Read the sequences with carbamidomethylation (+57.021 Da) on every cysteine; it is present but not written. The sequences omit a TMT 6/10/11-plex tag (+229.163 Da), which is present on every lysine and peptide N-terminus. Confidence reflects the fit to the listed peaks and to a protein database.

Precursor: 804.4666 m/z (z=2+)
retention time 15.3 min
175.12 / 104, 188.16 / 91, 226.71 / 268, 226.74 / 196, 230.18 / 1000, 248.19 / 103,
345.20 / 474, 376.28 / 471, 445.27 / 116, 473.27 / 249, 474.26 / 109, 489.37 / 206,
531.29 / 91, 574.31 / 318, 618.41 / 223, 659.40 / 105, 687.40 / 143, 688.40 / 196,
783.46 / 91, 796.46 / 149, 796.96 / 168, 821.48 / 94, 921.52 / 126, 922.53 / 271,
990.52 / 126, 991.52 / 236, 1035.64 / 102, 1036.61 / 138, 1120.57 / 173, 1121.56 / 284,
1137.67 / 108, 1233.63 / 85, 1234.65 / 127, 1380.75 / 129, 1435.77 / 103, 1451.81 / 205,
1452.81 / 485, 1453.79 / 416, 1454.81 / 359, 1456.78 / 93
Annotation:
| m/z | ion |
|---|---|
| 230.18 | whole tag |
| 345.20 | b1 |
| 376.28 | y1 |
| 574.31 | b3 |
| 473.27 | b2 |
| 618.41 | y3 |
| 489.37 | y2 |
| 687.40 | b4 |
| 921.52 | y6 |
| 990.52 | b7 |
| 445.27 | a2 |
| 474.26 | b2+i |
| 659.40 | a4 |
What it could be:
* DQTITSDEIK (0.99)
Molecular formula: C63[13C]8H120N14[15N]2O25
Calculated mass: 1606.8820 Da
Precursor error: +22.8 ppm
Bond coverage: 7 of 9
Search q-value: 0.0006
Precursor neutral mass: 1606.919 Da
Stretches of unproven order: T5-D7

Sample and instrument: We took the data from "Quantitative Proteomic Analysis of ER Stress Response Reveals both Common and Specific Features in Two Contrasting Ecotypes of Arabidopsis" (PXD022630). organism=Arabidopsis thaliana. The digestion used trypsin. Acquired on Q Exactive with HCD.